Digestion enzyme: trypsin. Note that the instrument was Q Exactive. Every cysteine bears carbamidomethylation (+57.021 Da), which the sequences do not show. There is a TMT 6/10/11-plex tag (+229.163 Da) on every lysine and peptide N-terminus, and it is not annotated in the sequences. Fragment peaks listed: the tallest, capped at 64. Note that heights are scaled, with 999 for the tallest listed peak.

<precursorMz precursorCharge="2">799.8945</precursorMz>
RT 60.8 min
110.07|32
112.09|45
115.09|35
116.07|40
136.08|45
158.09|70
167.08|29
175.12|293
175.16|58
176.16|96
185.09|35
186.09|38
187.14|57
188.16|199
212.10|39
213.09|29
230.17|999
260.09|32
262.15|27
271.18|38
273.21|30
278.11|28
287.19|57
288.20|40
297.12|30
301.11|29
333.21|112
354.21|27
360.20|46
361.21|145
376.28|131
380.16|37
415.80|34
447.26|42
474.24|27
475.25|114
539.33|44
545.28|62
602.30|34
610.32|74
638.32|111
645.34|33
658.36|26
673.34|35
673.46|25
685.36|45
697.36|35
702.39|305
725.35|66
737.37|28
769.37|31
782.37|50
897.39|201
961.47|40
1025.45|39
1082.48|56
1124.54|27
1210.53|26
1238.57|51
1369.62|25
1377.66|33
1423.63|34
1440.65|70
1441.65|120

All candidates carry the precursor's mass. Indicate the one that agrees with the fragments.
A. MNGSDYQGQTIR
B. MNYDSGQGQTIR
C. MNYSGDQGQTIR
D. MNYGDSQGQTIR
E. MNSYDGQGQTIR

Choice C, MNYSGDQGQTIR. The number of matched b and y ions is 11 for A, 13 for B, 15 for C, 13 for D and 12 for E.

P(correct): 99%
Assignments: y1 175.12, y2 288.20, y6 702.39, y9 961.47, y10 1124.54, y11 1238.57, b1 361.21, b2 475.25, b3 638.32, b4 725.35, b5 782.37, b6 897.39, b7 1025.45, b8 1082.48, b9 1210.53, y1-NH3 158.09, y2-NH3 271.18, y6-NH3 685.36, a1 333.21, a2 447.26, a3 610.32, a4 697.36, internal-QG 186.09, internal-SGD 260.09, internal-NY 278.11, internal-GDQ 301.11, imm R-NH3 112.09, imm Y 136.08, cleaved tag 230.17